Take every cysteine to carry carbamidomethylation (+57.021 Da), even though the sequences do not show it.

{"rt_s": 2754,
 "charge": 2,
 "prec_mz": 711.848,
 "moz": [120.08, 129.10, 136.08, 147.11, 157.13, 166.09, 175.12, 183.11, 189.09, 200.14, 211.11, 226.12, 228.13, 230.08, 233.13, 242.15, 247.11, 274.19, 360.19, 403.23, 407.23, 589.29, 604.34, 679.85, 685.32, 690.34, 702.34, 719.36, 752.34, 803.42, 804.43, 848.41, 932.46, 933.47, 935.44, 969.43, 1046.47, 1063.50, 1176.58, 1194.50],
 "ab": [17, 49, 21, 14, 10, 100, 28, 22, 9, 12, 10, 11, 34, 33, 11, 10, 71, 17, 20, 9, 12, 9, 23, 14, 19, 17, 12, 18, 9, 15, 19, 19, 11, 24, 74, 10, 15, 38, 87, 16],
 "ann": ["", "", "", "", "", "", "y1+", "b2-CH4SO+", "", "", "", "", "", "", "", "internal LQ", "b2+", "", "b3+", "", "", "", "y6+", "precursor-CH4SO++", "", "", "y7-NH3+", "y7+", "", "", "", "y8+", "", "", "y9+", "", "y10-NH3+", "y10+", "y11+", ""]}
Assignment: VM[Oxidation]LQSEDSSALAR, 99%
Modifications: oxidation on M2 | Elemental formula: C57H99N17O23S | Explained intensity: 47% | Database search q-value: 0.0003 | Protein match: glycerophosphodiester phosphodiesterase (AXG93_537s1030, A0A176WEJ8) | Location: 662-674 | Taxon: Marchantia polymorpha | Observed mass: 1421.681 Da | Order not shown by the fragments: V1-M2, S8-A12

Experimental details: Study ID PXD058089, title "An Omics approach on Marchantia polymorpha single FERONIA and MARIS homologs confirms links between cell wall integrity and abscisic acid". Origin (species): Marchantia polymorpha. Recorded for this sample: run type: fraction series; material: thallus with rhizoids; pooled conditions: Tak-1, Tak-2, Mpfer-1, Mpmri-1; extract: strong cation exchange fractionation; fraction: SCX fraction 5. Proteins were proteolysed with trypsin. Spectra were acquired by HCD fragmentation; the instrument was Q Exactive Plus.